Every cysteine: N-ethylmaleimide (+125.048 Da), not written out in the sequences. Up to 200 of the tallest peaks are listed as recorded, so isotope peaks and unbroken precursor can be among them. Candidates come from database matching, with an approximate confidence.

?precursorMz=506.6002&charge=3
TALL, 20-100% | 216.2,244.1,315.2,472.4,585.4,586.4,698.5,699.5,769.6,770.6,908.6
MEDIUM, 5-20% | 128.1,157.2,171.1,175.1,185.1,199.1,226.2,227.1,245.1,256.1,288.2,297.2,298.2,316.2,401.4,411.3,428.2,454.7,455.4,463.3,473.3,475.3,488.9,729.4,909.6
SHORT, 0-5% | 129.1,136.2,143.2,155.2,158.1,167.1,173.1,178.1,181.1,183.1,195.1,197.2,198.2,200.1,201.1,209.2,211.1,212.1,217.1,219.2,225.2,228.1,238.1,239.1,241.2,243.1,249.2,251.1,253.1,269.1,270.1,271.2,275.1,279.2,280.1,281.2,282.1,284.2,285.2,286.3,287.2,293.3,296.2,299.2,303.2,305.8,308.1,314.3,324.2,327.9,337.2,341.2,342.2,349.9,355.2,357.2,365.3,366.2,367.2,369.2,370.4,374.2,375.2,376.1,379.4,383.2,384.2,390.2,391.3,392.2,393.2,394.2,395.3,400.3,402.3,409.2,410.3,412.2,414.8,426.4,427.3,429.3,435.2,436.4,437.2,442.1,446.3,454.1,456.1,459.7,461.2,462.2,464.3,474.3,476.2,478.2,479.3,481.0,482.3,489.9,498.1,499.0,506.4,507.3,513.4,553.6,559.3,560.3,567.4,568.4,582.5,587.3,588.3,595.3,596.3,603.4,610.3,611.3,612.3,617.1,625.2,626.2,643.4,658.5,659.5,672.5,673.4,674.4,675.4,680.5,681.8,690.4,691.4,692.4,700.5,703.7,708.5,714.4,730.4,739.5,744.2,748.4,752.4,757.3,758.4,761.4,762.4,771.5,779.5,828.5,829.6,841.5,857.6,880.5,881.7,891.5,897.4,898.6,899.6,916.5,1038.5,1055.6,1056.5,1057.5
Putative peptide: unassigned
Precursor neutral mass: 1516.779 Da

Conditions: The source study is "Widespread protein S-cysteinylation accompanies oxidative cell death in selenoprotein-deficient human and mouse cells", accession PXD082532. Species listed for the study: Homo sapiens and Mus musculus. Sample details: extract: in-gel tryptic digest. Enzymatic digestion was performed using trypsin. Run on Orbitrap Fusion Lumos, fragmented with HCD. MS2 resolution: low (0.5 m/z tolerance).